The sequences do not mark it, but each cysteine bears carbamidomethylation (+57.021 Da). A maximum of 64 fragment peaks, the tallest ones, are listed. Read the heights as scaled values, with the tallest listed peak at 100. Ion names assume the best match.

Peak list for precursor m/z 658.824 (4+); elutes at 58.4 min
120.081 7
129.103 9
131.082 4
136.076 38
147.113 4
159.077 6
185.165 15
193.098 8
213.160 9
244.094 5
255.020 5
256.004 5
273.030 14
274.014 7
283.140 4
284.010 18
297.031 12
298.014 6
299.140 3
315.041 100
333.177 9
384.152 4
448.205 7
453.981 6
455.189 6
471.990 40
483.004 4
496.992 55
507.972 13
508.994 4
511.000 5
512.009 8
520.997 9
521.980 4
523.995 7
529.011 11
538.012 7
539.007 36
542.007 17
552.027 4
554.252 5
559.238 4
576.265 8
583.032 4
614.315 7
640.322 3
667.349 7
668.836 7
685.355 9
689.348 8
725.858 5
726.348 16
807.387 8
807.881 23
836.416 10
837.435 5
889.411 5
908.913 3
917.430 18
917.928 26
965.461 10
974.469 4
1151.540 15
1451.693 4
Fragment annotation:
  147.113 y1
  333.177 y3
  448.205 y4
  576.265 y5
  689.348 y6
  836.416 y7
  965.461 y8
  1151.540 y9
  640.322 y10²⁺
  668.836 y11²⁺
  1451.693 y12
  726.348 y12²⁺
  807.881 y13²⁺
  889.411 y14²⁺
  917.928 y15²⁺
  974.469 y16²⁺
  807.387 y22³⁺
  213.160 b2
  614.315 b7
  685.355 b8
  129.103 y1-H2O
  559.238 y5-NH3
  908.913 y15-H2O²⁺
  667.349 b8-H2O
  185.165 a2
  244.094 AGD internal
  120.081 imm. F
  136.076 imm. Y
Proposed peptide: VLSAAGDALGYYN(deam)GKWEFLQDGEK
Estimated probability: 99%
Lower-ranked matches: none in contention
Modifications: deamidation on N13 | Formula: C120H174N28O39 | Calculated monoisotopic mass: 2631.2493 Da | Bond coverage: 17 of 23 | Measured neutral mass: 2631.267 Da | Residues the ladder does not order: V1-L2, S3-D7, G22-E23

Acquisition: In terms of species, the sample is from Homo sapiens. Peptide fragmentation: HCD.